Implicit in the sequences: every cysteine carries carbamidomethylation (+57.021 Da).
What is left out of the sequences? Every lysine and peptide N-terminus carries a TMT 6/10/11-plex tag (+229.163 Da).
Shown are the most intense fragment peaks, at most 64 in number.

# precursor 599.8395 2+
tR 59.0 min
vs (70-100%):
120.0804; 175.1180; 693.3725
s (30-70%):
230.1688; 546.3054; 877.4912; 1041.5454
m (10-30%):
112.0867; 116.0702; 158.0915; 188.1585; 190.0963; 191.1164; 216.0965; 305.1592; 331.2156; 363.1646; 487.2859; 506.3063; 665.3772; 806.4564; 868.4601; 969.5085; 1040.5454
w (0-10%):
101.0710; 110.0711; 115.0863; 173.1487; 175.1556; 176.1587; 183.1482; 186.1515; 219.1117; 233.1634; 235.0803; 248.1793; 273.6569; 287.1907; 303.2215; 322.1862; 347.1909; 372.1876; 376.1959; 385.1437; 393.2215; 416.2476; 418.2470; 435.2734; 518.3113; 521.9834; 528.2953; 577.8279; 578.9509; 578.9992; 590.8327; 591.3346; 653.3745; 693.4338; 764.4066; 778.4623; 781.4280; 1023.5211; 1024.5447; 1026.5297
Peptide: TSQFIAFR
Probability: 99%
PTMs: only the fixed ones | Precursor error: -5.4 ppm | Intensity explained: 74% | Bonds covered: 7 of 7 | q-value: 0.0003 | Protein match: DNA helicase B (Helb, Q6NVF4) | Residues: 721-728 | Species: Mus musculus | Precursor neutral mass: 1197.664 Da
Fragment annotation:
  101.0710 Imm-Q
  112.0867 Imm-R-NH3
  120.0804 Imm-F
  158.0915 y1-NH3
  175.1180 y1
  191.1164 AF-CO internal
  216.0965 SQ internal
  219.1117 AF internal
  230.1688 whole tag
  303.2215 a1
  305.1592 y2-NH3
  322.1862 y2
  331.2156 b1
  363.1646 SQF internal
  376.1959 y3-NH3
  393.2215 y3
  418.2470 b2
  506.3063 y4
  518.3113 a3
  528.2953 b3-H2O
  546.3054 b3
  590.8327 precursor-H2O^2
  591.3346 precursor-H2O^2 isotope
  653.3745 y5
  665.3772 a4
  693.3725 b4
  764.4066 y6-NH3
  778.4623 a5
  781.4280 y6
  806.4564 b5
  868.4601 y7
  877.4912 b6

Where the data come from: Organism(s): Mus musculus. Conditions of this sample: material: CD4+ T cell blasts; extract: streptavidin affinity purification; mixed: p110δ-AviTag vs control pull-down, unstimulated vs TCR-stimulated. Protease used: trypsin. Precursors were fragmented using HCD; instrument: Q Exactive Plus.